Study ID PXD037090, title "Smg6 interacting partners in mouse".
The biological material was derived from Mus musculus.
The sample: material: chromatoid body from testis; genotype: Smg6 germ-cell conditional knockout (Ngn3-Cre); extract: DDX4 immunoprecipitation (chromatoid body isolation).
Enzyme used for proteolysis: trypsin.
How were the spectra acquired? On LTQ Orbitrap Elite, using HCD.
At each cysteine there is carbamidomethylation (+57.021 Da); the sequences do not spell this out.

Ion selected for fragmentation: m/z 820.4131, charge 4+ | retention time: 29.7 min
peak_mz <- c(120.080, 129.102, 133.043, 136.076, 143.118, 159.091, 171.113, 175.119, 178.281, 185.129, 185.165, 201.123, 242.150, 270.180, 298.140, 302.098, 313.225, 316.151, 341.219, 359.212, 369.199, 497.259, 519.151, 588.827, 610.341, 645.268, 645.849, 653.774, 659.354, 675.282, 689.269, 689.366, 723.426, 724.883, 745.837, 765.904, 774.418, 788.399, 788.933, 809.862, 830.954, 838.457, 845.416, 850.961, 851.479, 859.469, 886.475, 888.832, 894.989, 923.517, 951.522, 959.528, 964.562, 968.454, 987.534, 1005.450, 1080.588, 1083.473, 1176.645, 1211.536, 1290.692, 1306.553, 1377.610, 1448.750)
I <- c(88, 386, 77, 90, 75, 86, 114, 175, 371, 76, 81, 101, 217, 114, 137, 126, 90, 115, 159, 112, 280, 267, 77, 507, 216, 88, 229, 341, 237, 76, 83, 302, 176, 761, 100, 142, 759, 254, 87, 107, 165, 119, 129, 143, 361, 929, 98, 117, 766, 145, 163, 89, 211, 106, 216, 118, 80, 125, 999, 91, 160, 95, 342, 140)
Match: KMVNSVEGCADDALAGLVASNPDLQLLQGHR
Conf.: secure
Modified residues: only the fixed ones
Formula: C137H228N42O47S2
Precursor mass error: +1.5 ppm
Protein's organism: Mus musculus
Stretches of unproven order: K1-V3, N4-V6, A10-D12, P22-D23, G29-H30
Fragment assignments:
| m/z | ion |
|---|---|
| 1176.645 | y10 |
| 859.469 | y16^2 |
| 894.989 | y17^2 |
| 724.883 | y13^2 |
| 774.418 | y14^2 |
| 588.827 | y10^2 |
| 851.479 | y7 |
| 653.774 | b12^2 |
| 689.366 | y12^2 |
| 369.199 | y3 |
| 497.259 | y4 |
| 788.399 | b7 |
| 659.354 | b6 |
| 645.849 | y11^2 |
| 242.150 | int LQ |
| 610.341 | y5 |
| 964.562 | y8 |
| 723.426 | y6 |
| 175.119 | y1 |
| 830.954 | y15^2 |
| 951.522 | y18^2 |
| 1290.692 | y11 |
| 341.219 | int AGLV |
| 850.961 | y16-NH3^2 |
| 765.904 | y14-NH3^2 |
| 1448.750 | y13 |
| 298.140 | int SVE-H2O |
| 845.416 | b8 |
| 302.098 | int ADD |
| 1005.450 | b9 |
| 316.151 | int SVE |
| 270.180 | int GLV |
| 171.113 | int GL |
| 359.212 | b3 |
| 809.862 | b16^2 |
| 745.837 | b14^2 |
| 886.475 | y17-NH3^2 |
| 1306.553 | b12 |
| 645.268 | b12-NH3^2 |
| 133.043 | imm. C(cam) |
| 185.129 | int AL |
| 143.118 | int GL-CO |